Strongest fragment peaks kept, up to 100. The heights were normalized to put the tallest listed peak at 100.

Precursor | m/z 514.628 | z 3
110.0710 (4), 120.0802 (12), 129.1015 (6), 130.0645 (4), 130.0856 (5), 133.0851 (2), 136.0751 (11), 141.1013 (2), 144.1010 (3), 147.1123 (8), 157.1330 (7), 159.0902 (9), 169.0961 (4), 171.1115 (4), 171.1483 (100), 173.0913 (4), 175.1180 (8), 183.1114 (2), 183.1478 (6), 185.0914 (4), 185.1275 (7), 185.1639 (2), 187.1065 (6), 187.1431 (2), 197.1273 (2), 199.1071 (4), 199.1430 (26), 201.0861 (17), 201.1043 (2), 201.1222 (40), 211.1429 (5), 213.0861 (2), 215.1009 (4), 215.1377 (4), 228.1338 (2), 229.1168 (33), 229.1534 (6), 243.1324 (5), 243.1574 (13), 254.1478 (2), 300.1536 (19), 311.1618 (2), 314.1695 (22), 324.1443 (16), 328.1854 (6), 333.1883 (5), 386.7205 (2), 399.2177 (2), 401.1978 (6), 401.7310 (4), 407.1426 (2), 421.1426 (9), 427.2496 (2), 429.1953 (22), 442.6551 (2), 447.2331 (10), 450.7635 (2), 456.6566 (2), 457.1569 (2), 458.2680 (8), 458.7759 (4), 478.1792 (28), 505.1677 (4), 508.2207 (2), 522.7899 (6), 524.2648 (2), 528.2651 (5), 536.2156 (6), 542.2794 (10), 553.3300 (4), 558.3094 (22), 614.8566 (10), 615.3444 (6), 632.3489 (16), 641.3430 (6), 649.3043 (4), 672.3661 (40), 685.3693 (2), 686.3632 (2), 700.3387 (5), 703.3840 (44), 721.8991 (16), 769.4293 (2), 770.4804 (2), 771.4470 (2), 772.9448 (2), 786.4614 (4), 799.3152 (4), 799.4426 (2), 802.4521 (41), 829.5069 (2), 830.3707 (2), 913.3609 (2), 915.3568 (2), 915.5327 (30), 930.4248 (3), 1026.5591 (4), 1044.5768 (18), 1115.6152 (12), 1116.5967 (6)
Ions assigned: [(147.11, "y1 +K"), (333.19, "y2 +W"), (447.23, "y3 +N"), (632.35, "y4 +K[Carbamidomethyl]"), (703.38, "y5 +A"), (802.45, "y6 +V"), (401.73, "y6^2+"), (915.53, "y7 +I"), (458.27, "y7^2+"), (1044.58, "y8 +E"), (522.79, "y8^2+"), (1115.62, "y9 +A"), (558.31, "y9^2+"), (614.86, "y10^2+ +L"), (672.37, "y11^2+ +D"), (721.90, "y12^2+ +V"), (199.14, "b2 +VV"), (314.17, "b3 +D"), (427.25, "b4 +L"), (129.10, "y1-H2O"), (130.09, "y1-NH3"), (686.36, "y5-NH3"), (1026.56, "y8-H2O"), (171.15, "a2"), (157.13, "LA-CO internal"), (171.11, "VA internal"), (173.09, "AE-CO internal"), (185.13, "LA internal"), (187.11, "VD-CO internal"), (201.09, "AE internal"), (201.12, "DL-CO internal"), (215.10, "VD internal"), (215.14, "EI-CO internal"), (229.12, "DL internal"), (243.13, "EI internal"), (300.15, "DLA internal"), (328.19, "VDL internal"), (429.20, "DLAE internal"), (159.09, "immonium W")]
Proposed peptide: VVDLAEIVAK[Carbamidomethyl]NWK 0.90
Chemical formula: C71H116N18O20
Matched intensity: 71%
Bonds covered: 12 of 12
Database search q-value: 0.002
Measured neutral mass: 1540.862 Da
Order not shown by the fragments: none

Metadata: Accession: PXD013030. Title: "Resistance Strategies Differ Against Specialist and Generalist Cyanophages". Sample details: organism: Synechococcus; treatment: cyanophage infection. Protease: trypsin. Acquired on Q Exactive with HCD.